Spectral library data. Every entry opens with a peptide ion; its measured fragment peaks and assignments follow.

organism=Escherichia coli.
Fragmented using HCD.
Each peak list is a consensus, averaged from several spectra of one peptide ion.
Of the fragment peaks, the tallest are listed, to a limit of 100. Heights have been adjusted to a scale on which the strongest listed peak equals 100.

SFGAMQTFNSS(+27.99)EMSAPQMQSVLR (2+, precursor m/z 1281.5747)
210.0258 4
288.2036 10 y2
292.1295 14 b3
318.1273 6
335.1714 4 a4
345.1574 5 b4-H2O
363.1670 14 b4
417.1998 4
418.2104 6
474.2010 5
474.3054 13 y4
476.1955 6 b5-H2O
494.2083 8 b5
496.2809 4
518.2449 4
602.3641 11 y5
604.2504 4 b6-H2O
622.2675 6 b6
630.3418 6
640.2915 7
643.3444 35
658.3044 11
676.3182 5
705.2977 6 b7-H2O
723.3126 5 b7
726.3795 6
733.4117 11
742.3520 4
753.3807 6
771.3885 11
772.4017 4
789.3994 5
790.3818 14
827.4766 10
852.3691 6 b8-H2O
861.4619 4 y7
872.4479 4
882.4227 6
889.4346 6
900.4330 12
918.4464 7
932.4647 4
941.4823 5 y8-NH3
958.5154 100 y8
969.5029 7
984.4163 4
986.5125 12
995.5161 5
1013.5159 11
1020.4883 5
1029.5532 29 y9
1031.5306 8
1066.5770 16
1082.6030 4
1116.5836 26 y10
1133.5800 6
1144.5812 11
1149.5382 9
1178.5537 50
1213.5925 5
1229.6201 4 y11-H2O
1247.6282 12 y11
1266.1812 5
1266.6708 9
1267.6505 6
1272.6002 7
1273.5669 5
1275.6237 11
1305.6201 8
1333.0968 6
1376.6636 8 y12
1385.7762 18
1404.6488 7
1416.6986 6
1417.7133 7
1418.7410 4
1467.7208 21
1491.6969 21 y13
1493.7478 6
1513.7063 6
1527.8181 9
1531.7172 55
1560.7546 5
1576.8066 5
1578.7289 28 y14
1580.7820 7
1596.8625 5
1626.8022 5
1644.8043 10
1675.7640 5
1692.7744 31 y15
1709.8495 5
1714.8810 18
1766.8926 5
1773.8258 10
1839.8450 21 y16
1940.8956 19 y17
2068.9458 6 y18
Probability correct: 95%